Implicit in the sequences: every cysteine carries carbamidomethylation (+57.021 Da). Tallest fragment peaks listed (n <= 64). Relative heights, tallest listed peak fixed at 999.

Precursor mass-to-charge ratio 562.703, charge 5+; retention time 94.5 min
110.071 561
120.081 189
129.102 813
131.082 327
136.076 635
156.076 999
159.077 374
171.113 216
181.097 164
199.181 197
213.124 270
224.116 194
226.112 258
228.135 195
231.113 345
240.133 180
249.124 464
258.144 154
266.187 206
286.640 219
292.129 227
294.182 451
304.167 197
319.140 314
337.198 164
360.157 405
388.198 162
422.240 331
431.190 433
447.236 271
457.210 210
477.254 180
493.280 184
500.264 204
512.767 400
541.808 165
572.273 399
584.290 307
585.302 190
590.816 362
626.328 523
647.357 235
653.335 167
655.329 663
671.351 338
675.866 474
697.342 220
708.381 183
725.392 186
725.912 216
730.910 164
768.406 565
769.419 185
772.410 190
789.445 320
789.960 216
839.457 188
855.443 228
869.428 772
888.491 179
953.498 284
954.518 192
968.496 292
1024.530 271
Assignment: EFTPPVQAAYQKVVAGVANALAHKYH 99%
Modified residues: none
Elemental formula: C130H197N35O35
Theoretical neutral mass: 2808.4711 Da
Share of listed intensity explained: 60%
Bonds covered: 17 of 25
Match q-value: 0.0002
Protein match: Hemoglobin subunit beta (HBB, P68871)
Species: Homo sapiens
Matched peaks: {"156.076": "y1", "319.140": "y2", "447.236": "y3", "584.290": "y4", "655.329": "y5", "768.406": "y6", "839.457": "y7", "953.498": "y8", "477.254": "y8++", "1024.530": "y9", "512.767": "y9++", "590.816": "y11++", "626.328": "y12++", "675.866": "y13++", "725.392": "y14++", "789.445": "y15++", "647.357": "y18+++", "572.273": "b5", "671.351": "b6", "360.157": "b3-H2O", "457.210": "b4-H2O", "653.335": "b6-H2O", "249.124": "a2", "171.113": "int(VA)", "228.135": "int(VQ)", "292.129": "int(YQ)", "294.182": "int(PPV)", "337.198": "int(AHK)", "422.240": "int(PPVQ)", "493.280": "int(PPVQA)", "500.264": "int(AHKY)", "110.071": "imm(H)", "120.081": "imm(F)", "136.076": "imm(Y)"}

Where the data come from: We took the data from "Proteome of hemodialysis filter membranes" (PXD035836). Derived from Homo sapiens. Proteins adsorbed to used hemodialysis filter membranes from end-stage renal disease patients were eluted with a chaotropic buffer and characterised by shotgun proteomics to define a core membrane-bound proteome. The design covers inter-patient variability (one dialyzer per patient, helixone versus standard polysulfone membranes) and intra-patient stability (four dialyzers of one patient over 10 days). For digestion, trypsin was used. Dissociation method: HCD.